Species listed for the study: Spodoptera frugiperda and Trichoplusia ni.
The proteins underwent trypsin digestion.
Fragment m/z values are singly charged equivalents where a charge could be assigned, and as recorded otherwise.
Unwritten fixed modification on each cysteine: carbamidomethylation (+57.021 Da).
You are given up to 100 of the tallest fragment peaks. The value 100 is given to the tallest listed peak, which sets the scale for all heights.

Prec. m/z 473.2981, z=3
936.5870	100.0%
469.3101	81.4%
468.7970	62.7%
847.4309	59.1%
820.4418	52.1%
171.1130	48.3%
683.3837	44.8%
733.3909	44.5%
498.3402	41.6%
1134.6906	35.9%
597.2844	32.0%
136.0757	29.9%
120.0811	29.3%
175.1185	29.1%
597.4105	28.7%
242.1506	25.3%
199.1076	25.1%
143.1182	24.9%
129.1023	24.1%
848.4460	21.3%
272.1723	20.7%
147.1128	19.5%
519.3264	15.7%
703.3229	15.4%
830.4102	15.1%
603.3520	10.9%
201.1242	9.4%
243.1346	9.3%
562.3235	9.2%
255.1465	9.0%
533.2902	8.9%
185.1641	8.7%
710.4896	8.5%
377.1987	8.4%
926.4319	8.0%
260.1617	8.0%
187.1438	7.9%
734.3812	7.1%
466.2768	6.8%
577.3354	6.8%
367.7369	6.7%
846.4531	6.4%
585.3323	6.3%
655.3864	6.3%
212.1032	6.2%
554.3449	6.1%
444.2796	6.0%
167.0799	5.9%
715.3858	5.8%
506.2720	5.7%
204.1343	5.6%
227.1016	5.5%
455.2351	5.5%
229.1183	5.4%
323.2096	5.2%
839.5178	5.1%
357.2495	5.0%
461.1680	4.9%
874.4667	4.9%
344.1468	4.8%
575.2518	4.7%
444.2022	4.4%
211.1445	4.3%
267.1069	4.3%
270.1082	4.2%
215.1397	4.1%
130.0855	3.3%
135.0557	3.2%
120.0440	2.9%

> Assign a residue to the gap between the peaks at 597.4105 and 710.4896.
Subtraction gives 113.0791, which matches the residue mass of leucine or isoleucine (L/I) (113.0841).

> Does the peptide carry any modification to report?
The answer is no.

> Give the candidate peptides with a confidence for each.
VAIPTPELKPPKK, 99%

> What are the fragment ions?
y1-H2O 129.1023, y1-NH3 130.0855, a2 143.1182, y1 147.1128, b2 171.1130, int(KPP) 323.2096, y8²⁺ 468.7970, y4 469.3101, y9²⁺ 519.3264, y5 597.4105, y6 710.4896, y8 936.5870, y10 1134.6906

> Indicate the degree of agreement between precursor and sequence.
The mass error is +1.4 ppm, as the calculated m/z is 473.2974.